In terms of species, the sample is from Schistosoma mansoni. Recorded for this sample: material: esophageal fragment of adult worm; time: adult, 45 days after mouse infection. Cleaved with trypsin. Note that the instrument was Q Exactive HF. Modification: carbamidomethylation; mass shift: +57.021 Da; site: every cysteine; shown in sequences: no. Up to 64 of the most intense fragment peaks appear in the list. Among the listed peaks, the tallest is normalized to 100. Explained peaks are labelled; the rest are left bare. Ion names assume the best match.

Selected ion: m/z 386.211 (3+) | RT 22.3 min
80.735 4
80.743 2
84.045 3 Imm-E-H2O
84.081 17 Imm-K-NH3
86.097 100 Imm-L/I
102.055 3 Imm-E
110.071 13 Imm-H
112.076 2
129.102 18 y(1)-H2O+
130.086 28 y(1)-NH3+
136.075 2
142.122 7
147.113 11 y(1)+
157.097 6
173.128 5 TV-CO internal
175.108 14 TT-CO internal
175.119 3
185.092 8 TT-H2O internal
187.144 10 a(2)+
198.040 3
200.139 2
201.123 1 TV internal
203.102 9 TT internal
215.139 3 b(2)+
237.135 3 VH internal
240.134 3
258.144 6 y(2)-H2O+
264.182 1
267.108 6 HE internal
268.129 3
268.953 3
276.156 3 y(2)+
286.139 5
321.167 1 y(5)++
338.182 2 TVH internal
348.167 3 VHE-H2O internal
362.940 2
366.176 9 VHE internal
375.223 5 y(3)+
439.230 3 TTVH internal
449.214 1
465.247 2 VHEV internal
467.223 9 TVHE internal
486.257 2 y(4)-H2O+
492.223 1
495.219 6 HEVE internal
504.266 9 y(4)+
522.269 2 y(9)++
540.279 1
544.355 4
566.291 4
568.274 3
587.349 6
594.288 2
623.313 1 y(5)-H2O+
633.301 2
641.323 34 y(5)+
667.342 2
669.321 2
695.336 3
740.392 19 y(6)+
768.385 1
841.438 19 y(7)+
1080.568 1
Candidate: ITTTVHEVEK
Probability correct: 99%
Mods: none; Formula: C50H85N13O18; Monoisotopic mass: 1155.6136 Da; Bond coverage: 9 of 9; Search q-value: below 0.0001; From protein: LLGL domain-containing protein (A0A5K4FD99); Taxon: Schistosoma mansoni; Stretches of unproven order: none